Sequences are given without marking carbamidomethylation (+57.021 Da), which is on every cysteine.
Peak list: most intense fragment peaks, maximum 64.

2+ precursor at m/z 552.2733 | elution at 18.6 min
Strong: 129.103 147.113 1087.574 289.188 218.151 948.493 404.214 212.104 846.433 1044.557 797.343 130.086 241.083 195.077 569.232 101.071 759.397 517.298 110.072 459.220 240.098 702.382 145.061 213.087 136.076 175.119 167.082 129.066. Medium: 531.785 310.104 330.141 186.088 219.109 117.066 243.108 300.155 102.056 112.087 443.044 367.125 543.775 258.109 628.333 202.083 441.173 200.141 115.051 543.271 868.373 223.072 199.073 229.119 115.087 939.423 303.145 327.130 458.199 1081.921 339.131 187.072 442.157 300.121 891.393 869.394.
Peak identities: a1 = 101.071, immonium E = 102.056, GG internal = 115.051, SG-CO internal = 117.066, y1-H2O = 129.103, y1-NH3 = 130.086, SG internal = 145.061, y1 = 147.113, GQ internal = 186.088, DA internal = 187.072, y2-H2O = 200.141, SGG internal = 202.083, y2 = 218.151, LD internal = 229.119, b2-H2O = 240.098, b2-NH3 = 241.083, GGQ internal = 243.108, b2 = 258.109, y3 = 289.188, LDA internal = 300.155, b3-H2O = 327.130, SGGQ internal = 330.141, y4 = 404.214, b5-H2O = 441.173, b5-NH3 = 442.157, y5 = 517.298, prec-H2O++ = 543.271, b6-H2O = 569.232, y6-NH3 = 628.333, y7 = 702.382, y8 = 759.397, b8-H2O = 797.343, y9 = 846.433, b9-H2O = 868.373, b10-H2O = 939.423
Candidate: QESGGQLDAAK
Conf.: almost certain
Modified residues: none
Formula: C44H74N14O19
Calculated monoisotopic mass: 1102.5255 Da
Error: +6.0 ppm
Explained intensity: 60%
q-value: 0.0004
Measured neutral mass: 1102.532 Da

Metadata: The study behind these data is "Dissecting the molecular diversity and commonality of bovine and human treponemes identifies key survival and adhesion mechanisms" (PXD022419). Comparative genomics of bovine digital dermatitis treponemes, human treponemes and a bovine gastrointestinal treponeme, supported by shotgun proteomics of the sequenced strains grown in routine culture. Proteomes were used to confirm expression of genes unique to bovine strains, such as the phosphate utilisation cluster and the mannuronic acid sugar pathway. Experimental condition: organism: Treponema sp. T19; material: cell pellet. The protease used was trypsin. The instrument was Q Exactive.